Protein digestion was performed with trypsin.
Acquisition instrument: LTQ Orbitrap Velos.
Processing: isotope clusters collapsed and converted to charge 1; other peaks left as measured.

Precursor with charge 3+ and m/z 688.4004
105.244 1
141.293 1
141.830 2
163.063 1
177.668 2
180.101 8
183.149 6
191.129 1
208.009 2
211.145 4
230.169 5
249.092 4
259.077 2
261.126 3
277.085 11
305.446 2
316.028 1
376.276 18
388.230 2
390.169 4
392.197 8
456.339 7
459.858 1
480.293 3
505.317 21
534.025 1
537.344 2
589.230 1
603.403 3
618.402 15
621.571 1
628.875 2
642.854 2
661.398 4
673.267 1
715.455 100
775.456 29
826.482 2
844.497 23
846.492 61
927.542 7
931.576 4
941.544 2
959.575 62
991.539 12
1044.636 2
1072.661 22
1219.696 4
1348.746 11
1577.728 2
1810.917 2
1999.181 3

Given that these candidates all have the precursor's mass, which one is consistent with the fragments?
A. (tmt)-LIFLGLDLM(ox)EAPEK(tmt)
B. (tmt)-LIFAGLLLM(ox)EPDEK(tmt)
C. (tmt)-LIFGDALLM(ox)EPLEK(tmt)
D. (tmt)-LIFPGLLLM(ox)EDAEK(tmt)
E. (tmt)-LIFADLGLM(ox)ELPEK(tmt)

Pick C, (tmt)-LIFGDALLM(ox)EPLEK(tmt). Matched b and y ions: 4 for A, 4 for B, 14 for C, 4 for D and 11 for E.

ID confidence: very strong
Fragment ions:
ion	m/z
internal PL-CO	183.149
internal PL	211.145
cleaved tag	230.169
internal M(ox)E-CO	249.092
internal M(ox)E-H2O	259.077
internal LM(ox)	261.126
internal M(ox)E	277.085
y1	376.276
internal LM(ox)E	390.169
b2	456.339
y2	505.317
b3	603.403
y3	618.402
y4	715.455
b5	775.456
y5-H2O	826.482
y5	844.497
b6	846.492
a7	931.576
b7	959.575
y6	991.539
b8	1072.661
b9	1219.696
b10	1348.746